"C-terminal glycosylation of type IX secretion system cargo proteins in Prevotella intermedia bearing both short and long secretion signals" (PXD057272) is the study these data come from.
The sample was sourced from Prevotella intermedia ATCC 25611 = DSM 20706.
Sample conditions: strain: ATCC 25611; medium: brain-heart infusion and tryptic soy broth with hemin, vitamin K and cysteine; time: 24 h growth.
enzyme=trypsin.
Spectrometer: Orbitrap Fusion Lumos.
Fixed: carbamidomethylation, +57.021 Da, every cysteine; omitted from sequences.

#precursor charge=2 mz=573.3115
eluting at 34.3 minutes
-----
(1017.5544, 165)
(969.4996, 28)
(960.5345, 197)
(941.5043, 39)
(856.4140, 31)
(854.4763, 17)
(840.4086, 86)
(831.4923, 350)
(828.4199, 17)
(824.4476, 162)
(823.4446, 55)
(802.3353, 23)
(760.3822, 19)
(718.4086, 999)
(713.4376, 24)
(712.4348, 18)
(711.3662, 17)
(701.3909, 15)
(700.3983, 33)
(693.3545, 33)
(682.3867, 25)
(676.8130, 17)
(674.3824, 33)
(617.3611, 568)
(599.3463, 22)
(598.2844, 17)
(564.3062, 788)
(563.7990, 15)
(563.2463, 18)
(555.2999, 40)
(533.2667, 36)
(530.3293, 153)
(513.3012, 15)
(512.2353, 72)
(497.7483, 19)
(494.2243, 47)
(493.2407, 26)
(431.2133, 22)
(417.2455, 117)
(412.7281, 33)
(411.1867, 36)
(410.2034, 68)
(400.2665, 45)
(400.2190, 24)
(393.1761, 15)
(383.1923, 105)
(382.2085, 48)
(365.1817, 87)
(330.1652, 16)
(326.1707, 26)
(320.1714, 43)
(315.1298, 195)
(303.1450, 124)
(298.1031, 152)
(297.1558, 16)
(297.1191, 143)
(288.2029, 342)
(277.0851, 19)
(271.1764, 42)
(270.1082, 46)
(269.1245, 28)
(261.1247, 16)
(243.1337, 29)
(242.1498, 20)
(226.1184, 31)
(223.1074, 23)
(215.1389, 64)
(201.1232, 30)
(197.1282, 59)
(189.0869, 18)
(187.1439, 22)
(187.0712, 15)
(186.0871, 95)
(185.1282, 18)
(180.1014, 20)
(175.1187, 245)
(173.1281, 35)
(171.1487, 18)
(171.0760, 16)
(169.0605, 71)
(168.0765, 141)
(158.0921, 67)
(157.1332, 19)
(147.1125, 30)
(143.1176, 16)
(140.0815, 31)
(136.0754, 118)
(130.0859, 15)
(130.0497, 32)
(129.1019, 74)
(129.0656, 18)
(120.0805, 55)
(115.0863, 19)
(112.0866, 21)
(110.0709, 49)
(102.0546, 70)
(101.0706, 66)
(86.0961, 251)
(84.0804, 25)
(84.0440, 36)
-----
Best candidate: QGEITSLEIR (low, 50%); QGEITSLELR (low, 50%)
Fragment assignments, assuming the first: 84.0440 Imm-E-18; 86.0961 Imm-L/I; 101.0706 a(1); 102.0546 Imm-E; 112.0866 Imm-R-17; 158.0921 a(2); 168.0765 b(2)-18; 169.0605 b(2)-17; 171.0760 internal TS-18; 173.1281 internal SL-28; 175.1187 y(1); 186.0871 b(2); 187.0712 internal GE; 187.1439 internal IT-28; 189.0869 internal TS; 197.1282 internal IT-18; 201.1232 internal SL; 215.1389 internal IT; 243.1337 internal EI; 271.1764 y(2)-17; 288.2029 y(2); 297.1191 b(3)-18; 298.1031 b(3)-17; 315.1298 b(3); 330.1652 internal SLE; 400.2190 y(3)-17; 410.2034 b(4)-18; 411.1867 b(4)-17; 417.2455 y(3); 431.2133 internal EITS; 512.2353 b(5)-17; 513.3012 y(4)-17; 530.3293 y(4); 564.3062 prec-18^2; 598.2844 b(6)-18; 599.3463 y(5)-18; 617.3611 y(5); 700.3983 y(6)-18; 711.3662 b(7)-18; 718.4086 y(6); 831.4923 y(7); 840.4086 b(8)-18; 960.5345 y(8); 1017.5544 y(9)